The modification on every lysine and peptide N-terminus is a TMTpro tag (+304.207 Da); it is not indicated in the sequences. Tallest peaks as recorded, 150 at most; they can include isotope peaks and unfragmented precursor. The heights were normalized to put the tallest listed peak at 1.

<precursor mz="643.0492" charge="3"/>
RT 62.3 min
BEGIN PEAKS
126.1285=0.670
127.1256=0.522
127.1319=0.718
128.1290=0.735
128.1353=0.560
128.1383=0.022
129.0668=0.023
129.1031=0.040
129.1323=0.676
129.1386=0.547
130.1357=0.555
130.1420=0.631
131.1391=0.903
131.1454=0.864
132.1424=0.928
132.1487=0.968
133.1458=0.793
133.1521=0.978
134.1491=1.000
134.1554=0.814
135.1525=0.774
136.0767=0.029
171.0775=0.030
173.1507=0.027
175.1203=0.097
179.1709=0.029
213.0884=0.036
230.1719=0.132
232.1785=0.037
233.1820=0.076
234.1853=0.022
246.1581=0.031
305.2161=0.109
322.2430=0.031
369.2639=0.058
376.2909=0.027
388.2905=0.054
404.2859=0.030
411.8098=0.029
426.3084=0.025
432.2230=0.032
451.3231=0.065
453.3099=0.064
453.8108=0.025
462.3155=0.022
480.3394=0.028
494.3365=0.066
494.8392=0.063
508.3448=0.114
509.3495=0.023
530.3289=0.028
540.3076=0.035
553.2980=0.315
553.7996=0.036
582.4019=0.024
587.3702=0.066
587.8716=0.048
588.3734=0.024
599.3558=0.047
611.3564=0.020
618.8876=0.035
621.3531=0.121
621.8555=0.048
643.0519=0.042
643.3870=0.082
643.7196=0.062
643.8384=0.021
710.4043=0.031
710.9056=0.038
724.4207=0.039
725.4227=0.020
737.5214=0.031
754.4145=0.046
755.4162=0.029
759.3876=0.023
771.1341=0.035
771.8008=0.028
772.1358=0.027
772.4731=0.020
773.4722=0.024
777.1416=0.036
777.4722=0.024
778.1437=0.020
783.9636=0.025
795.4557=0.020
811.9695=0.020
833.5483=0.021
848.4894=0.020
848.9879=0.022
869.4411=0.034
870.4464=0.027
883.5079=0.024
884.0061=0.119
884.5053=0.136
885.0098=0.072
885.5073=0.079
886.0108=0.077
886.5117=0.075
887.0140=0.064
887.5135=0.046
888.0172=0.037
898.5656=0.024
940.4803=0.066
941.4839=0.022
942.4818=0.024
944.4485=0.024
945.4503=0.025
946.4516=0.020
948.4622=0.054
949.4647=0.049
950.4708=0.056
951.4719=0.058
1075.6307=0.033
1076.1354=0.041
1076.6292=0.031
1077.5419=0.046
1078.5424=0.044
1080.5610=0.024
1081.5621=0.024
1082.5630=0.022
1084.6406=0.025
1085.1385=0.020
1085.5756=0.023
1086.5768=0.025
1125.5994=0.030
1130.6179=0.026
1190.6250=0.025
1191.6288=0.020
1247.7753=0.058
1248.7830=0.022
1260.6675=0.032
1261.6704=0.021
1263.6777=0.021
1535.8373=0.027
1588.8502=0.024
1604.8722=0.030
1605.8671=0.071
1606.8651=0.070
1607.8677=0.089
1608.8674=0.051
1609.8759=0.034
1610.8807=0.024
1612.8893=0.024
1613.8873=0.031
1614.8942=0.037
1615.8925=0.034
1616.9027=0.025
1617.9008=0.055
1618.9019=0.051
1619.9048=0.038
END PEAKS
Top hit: KIHADMDGK
Certainty: 99%
Lower-ranked matches: none in contention
Mods: only the fixed ones
Formula: C66[13C]21H146N16[15N]6O23S
Theoretical neutral mass: 1926.1179 Da
Error: +4.1 ppm
Share of listed intensity explained: 77%
Backbone bonds with an ion: 7 of 8
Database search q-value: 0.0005
From protein: PH and SEC7 domain-containing protein 3 (Psd3, Q2PFD7)
Protein positions: 784-792
Organism: Mus musculus
Precursor neutral mass: 1926.126 Da
Matched peaks:
451.3231	y1
508.3448	y2
754.4145	y4
869.4411	y5
940.4803	y6
1077.5419	y7
1190.6250	y8
737.5214	b1
369.2639	b1^2
494.3365	b3^2
587.3702	b5^2
710.4043	b7^2
643.0519	prec^3
305.2161	tag ion
126.1285	tag reporter
127.1256	tag reporter
127.1319	tag reporter
128.1290	tag reporter
128.1353	tag reporter
128.1383	tag reporter
129.1323	tag reporter
129.1386	tag reporter
130.1357	tag reporter
130.1420	tag reporter
131.1391	tag reporter
131.1454	tag reporter
132.1424	tag reporter
132.1487	tag reporter
133.1458	tag reporter
133.1521	tag reporter
134.1491	tag reporter
134.1554	tag reporter
135.1525	tag reporter
494.8392	b3^2+i
509.3495	y2+i
587.8716	b5^2+i
588.3734	b5^2+2i
643.3870	prec^3+i
643.7196	prec^3+2i
710.9056	b7^2+i
755.4162	y4+i
870.4464	y5+i
941.4839	y6+i
942.4818	y6+2i
1078.5424	y7+i
1191.6288	y8+i

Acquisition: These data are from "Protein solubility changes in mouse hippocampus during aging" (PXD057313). Source organism: Mus musculus. Experimental condition: run type: fraction series; material: hippocampus; fraction: 9. Peptides were produced with trypsin as the protease. The mass spectrometer used was Orbitrap Exploris 480, with HCD as the fragmentation method.